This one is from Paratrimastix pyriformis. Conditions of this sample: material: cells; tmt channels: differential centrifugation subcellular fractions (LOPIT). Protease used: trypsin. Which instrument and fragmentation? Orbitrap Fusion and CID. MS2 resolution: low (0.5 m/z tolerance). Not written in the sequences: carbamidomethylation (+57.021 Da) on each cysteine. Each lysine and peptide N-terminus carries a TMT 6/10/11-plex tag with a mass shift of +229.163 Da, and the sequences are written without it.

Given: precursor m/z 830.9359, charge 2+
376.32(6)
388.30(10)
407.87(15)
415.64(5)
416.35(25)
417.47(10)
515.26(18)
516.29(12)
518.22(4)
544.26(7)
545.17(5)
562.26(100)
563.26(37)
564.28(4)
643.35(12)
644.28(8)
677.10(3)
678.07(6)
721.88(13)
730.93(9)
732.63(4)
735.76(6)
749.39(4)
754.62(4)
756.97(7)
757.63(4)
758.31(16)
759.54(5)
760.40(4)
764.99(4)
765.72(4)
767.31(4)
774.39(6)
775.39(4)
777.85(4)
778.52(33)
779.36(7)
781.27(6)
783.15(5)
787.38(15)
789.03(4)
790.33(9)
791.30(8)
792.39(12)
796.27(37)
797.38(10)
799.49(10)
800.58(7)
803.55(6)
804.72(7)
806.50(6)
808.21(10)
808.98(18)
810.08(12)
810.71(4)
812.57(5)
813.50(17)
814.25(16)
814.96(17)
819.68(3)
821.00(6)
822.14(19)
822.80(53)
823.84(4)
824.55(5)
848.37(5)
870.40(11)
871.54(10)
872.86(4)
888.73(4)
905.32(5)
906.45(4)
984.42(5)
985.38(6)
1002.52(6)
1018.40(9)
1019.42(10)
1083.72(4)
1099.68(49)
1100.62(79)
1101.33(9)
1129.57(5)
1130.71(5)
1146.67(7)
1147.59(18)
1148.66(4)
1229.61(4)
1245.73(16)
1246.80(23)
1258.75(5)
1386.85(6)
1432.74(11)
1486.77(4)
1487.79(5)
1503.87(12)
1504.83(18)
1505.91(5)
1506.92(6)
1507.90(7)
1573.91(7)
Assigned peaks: a1 = 388.30, b1 = 416.35, b2 = 515.26, y5 = 562.26, y5 isotope = 563.26, b3 = 643.35, b4 = 757.63, y7-NH3 = 774.39, y7-NH3 isotope = 775.39, precursor-H2O++ = 822.14, b7 = 1099.68, y10-NH3 = 1129.57, y10 = 1146.67, y11 = 1245.73, b11 = 1486.77, b11 isotope = 1487.79
First choice: WVQNINDGTQTR
Assignment confidence: 0.99
Close rivals: none
Precursor error: +2.5 ppm; Bonds covered: 6 of 11; Taxon: Paratrimastix pyriformis; Order taken from the database: I5-D7, G8-T11